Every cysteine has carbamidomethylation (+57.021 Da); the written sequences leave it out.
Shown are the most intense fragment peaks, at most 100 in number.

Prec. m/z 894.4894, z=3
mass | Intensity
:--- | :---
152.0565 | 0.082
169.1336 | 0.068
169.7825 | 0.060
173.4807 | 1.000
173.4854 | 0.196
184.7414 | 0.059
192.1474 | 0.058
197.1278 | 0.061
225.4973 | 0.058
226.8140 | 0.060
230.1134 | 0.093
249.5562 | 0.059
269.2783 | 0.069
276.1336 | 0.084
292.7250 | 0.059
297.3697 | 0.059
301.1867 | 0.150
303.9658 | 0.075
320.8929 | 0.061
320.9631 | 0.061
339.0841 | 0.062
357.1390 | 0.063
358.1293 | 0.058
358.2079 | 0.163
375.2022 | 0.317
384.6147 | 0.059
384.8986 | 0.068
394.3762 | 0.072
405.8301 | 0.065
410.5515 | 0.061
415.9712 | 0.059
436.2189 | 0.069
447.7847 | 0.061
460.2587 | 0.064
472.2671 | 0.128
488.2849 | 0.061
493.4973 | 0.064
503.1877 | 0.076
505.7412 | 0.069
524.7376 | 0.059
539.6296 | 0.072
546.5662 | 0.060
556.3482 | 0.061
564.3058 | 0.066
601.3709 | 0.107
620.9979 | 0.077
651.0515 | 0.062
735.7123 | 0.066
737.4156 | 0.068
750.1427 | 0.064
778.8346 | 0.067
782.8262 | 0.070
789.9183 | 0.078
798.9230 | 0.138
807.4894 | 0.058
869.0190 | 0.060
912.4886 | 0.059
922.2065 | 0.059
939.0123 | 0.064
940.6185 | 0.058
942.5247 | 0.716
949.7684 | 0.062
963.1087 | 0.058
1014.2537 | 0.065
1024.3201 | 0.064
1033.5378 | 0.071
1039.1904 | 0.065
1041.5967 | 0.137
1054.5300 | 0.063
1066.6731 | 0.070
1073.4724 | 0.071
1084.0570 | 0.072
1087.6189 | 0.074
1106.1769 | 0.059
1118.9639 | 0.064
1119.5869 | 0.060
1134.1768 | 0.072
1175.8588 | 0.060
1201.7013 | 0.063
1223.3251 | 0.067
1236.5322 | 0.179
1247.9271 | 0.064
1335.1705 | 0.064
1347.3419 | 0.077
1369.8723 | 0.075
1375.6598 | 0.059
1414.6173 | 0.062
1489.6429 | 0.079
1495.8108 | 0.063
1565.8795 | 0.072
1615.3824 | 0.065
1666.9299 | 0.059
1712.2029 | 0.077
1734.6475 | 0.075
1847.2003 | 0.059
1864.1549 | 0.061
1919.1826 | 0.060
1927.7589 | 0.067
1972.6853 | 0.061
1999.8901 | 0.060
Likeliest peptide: VFQILGDSLLGPNGTQVPVSSITGPGK
Chance of being right: 0.90
Theoretical neutral mass: 2680.4436 Da
Error: +1.0 ppm
Matched intensity: 18%
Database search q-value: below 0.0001
Taxon: Chlamydomonas reinhardtii
Peaks accounted for: 301.1867 [y(3)]; 358.2079 [y(4)]; 942.5247 [y(10)]; 1041.5967 [y(11)]; 375.2022 [b(3)]; 488.2849 [b(4)]; 601.3709 [b(5)]

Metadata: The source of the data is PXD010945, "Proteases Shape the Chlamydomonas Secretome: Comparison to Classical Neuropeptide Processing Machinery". Sample origin: Chlamydomonas reinhardtii. The peptides result from digestion with trypsin. The instrument was Orbitrap Fusion, and the fragmentation method was HCD.